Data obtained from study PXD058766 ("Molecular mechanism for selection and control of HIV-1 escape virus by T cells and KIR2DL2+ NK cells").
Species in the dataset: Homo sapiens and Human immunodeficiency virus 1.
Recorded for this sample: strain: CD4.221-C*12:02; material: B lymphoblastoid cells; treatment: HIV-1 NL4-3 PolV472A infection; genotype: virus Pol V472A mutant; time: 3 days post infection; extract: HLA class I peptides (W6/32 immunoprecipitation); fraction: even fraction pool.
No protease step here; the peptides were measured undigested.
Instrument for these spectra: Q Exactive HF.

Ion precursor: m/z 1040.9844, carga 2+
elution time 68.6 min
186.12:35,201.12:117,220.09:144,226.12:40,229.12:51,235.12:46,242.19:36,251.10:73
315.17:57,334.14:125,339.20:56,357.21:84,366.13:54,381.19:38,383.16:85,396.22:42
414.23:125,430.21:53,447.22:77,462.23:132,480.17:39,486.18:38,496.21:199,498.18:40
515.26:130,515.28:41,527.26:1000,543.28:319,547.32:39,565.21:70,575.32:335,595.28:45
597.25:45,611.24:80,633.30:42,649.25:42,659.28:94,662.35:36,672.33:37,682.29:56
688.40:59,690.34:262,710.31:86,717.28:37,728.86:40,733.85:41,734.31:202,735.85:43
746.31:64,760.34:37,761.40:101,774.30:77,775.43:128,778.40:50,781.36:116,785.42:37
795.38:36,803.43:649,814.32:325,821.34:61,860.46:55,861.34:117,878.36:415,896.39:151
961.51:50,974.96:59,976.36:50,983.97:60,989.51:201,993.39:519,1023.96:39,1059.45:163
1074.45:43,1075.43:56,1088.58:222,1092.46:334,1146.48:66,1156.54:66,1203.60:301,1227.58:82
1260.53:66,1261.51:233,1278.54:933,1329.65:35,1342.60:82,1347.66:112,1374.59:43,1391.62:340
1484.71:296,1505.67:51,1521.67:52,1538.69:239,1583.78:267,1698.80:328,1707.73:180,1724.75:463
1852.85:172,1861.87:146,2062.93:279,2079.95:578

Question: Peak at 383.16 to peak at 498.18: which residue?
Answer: A residue mass of 115.03, that of aspartate (D), matches the observed gap of 115.02.

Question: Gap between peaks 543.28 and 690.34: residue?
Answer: Gap 147.06: phenylalanine (F), residue mass 147.07.

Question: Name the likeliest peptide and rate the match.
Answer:
* DLKGEFIWVDGSHVDYSN (confidence 0.99)

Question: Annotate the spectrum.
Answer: 220.09 = y2, 383.16 = y3, 498.18 = y4, 597.25 = y5, 734.31 = y6, 821.34 = y7, 878.36 = y8, 993.39 = y9, 1092.46 = y10, 1278.54 = y11, 1391.62 = y12, 1538.69 = y13, 1724.75 = y15, 1852.85 = y16, 229.12 = b2, 357.21 = b3, 414.23 = b4, 543.28 = b5, 690.34 = b6, 803.43 = b7, 989.51 = b8, 1088.58 = b9, 1203.60 = b10, 1347.66 = b12, 1484.71 = b13, 1583.78 = b14, 1698.80 = b15, 1861.87 = b16, 974.96 = b17 2+, 366.13 = y3-NH3, 480.17 = y4-H2O, 717.28 = y6-NH3, 861.34 = y8-NH3, 976.36 = y9-NH3, 1074.45 = y10-H2O, 1075.43 = y10-NH3, 1260.53 = y11-H2O, 1261.51 = y11-NH3, 1374.59 = y12-NH3, 1521.67 = y13-NH3, 1707.73 = y15-NH3, 339.20 = b3-H2O, 396.22 = b4-H2O, 672.33 = b6-H2O, 785.42 = b7-H2O, 1329.65 = b12-H2O, 733.85 = b13-H2O 2+, 201.12 = a2, 515.28 = a5, 662.35 = a6, 775.43 = a7, 961.51 = a8, 186.12 = int. KG, 242.19 = int. LK, 251.10 = int. YS, 315.17 = int. KGE, 334.14 = int. GEF, 381.19 = int. GSHV, 447.22 = int. GEFI, 462.23 = int. KGEF

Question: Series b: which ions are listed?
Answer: b2, b3, b4, b5, b6, b7, b8, b9, b10, b12, b13, b14, b15, b16 and b17.

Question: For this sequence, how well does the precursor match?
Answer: Compared with the calculated m/z (1040.9842), the error amounts to +0.2 ppm.

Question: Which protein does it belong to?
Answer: Low affinity immunoglobulin epsilon Fc receptor (FCER2, P06734, Homo sapiens), residues 227 to 244.

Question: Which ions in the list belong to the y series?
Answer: y2, y3, y4, y5, y6, y7, y8, y9, y10, y11, y12, y13, y15 and y16.